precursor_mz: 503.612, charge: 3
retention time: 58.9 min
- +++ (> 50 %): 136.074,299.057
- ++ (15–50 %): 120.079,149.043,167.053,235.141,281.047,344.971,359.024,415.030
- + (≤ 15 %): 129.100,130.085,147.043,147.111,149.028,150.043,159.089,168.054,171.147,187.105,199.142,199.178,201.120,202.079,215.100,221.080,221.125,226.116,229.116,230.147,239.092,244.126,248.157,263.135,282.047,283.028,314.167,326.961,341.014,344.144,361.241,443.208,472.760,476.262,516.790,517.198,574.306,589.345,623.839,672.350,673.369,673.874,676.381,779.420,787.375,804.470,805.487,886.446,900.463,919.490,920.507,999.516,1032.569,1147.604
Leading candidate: YVVDIDKSIDITK
Confidence in the match: 99%
Formula: C68H113N15O23 | Theoretical neutral mass: 1507.8134 Da | Explained intensity: 34% | Bonds covered: 12 of 12 | Measured neutral mass: 1507.814 Da | Order taken from the database: none
Matched peaks: y1-H2O (129.100), y1-NH3 (130.085), immonium Y (136.074), y1 (147.111), y2-H2O (230.147), a2 (235.141), y2 (248.157), b2 (263.135), internal VVD (314.167), y3 (361.241), internal VDID (443.208), y4 (476.262), y9++ (516.790), y10++ (574.306), y5 (589.345), y11++ (623.839), y12++ (673.369), y12++ iso1 (673.874), y6 (676.381), y7 (804.470), y8 (919.490), y9 (1032.569), y10 (1147.604)

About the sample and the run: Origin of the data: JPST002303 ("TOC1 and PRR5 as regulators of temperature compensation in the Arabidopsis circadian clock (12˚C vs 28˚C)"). Species: Arabidopsis thaliana. Protease used: trypsin. Acquired on Orbitrap Exploris 480 with HCD.